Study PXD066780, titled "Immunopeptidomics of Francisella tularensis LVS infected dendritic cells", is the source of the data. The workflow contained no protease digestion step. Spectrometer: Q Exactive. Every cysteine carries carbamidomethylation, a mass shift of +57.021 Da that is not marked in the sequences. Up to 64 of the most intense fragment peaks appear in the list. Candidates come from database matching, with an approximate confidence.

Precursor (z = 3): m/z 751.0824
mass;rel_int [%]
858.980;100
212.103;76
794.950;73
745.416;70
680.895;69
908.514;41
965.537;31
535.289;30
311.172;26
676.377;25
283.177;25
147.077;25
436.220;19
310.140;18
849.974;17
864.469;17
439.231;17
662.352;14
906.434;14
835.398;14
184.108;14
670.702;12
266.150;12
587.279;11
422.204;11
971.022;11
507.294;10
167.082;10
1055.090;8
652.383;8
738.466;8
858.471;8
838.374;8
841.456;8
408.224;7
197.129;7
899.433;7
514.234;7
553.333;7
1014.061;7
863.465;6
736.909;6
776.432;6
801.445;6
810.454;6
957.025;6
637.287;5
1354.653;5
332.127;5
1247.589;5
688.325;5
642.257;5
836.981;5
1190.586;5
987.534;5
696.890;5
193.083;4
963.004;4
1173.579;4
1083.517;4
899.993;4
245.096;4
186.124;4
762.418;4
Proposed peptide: (-17.03)-QLPNVQVEGPTPNRPRKQLP (0.99)
Precursor mass error: +0.9 ppm; Protein: Cytokine receptor common subunit beta (Csf2rb, P26955); Organism: Mus musculus; Measured neutral mass: 2250.225 Da; Order taken from the database: Q1-L2, P10-T11, P12-R14, P15-P20
Annotation: internal-PN-CO 184.11, a2 197.13, internal-PN 212.10, internal-PNV 311.17, a4 408.22, b4 436.22, internal-PNVQ 439.23, a5 507.29, b5 535.29, y9++ 553.33, y11++ 652.38, y18+++ 676.38, y12++ 680.90, y13-NH3++ 736.91, y6 738.47, y13++ 745.42, b7 762.42, y14++ 794.95, y15-H2O++ 849.97, y15++ 858.98, y16-NH3++ 899.99, y16++ 908.51, y17-NH3++ 957.03, y17++ 965.54, y18++ 1014.06